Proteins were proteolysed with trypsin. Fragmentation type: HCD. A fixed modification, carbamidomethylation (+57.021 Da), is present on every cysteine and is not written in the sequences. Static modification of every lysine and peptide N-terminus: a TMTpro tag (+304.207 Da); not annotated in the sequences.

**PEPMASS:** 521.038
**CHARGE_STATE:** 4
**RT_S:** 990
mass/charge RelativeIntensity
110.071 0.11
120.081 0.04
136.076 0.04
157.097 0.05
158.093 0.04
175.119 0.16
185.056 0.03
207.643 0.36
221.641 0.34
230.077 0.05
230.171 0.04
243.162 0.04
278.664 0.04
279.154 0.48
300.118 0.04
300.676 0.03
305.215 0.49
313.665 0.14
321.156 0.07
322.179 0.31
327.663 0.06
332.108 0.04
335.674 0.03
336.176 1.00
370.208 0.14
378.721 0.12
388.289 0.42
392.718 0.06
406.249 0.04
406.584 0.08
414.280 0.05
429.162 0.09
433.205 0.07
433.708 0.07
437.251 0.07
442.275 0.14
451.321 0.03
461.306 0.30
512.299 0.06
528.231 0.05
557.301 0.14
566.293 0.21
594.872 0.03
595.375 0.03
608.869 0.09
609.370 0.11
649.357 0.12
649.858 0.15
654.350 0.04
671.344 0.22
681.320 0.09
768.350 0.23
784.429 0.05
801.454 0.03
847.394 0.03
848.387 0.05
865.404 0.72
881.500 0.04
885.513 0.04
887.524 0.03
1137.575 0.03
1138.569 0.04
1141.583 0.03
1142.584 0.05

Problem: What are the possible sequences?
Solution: HDNIKPSDEVYR (0.99)

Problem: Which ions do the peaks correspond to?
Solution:
y1 175.12
y3 437.25
y4 566.29
y5 681.32
y6 768.35
y7 865.40
y7++ 433.21
y8++ 649.36
b1 442.28
b1++ 221.64
b2 557.30
b2++ 279.15
b3 671.34
b3++ 336.18
b4 784.43
b4++ 392.72
b5++ 608.87
b5+++ 406.25
y1-NH3 158.09
y2-NH3 321.16
y7-H2O 847.39
y7-NH3 848.39
b3-NH3++ 327.66
a1 414.28
internal-DN 230.08
internal-PSD 300.12
internal-SDE 332.11
internal-PSDE 429.16
internal-PSDEV 528.23
immonium H 110.07
immonium Y 136.08
whole tag 305.22
y7++ isotope 433.71
b5++ isotope 609.37
y8++ isotope 649.86

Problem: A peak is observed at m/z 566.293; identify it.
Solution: m/z 566.293 is labelled y4, which refers to the last 4 residues (EVYR), charge 1+.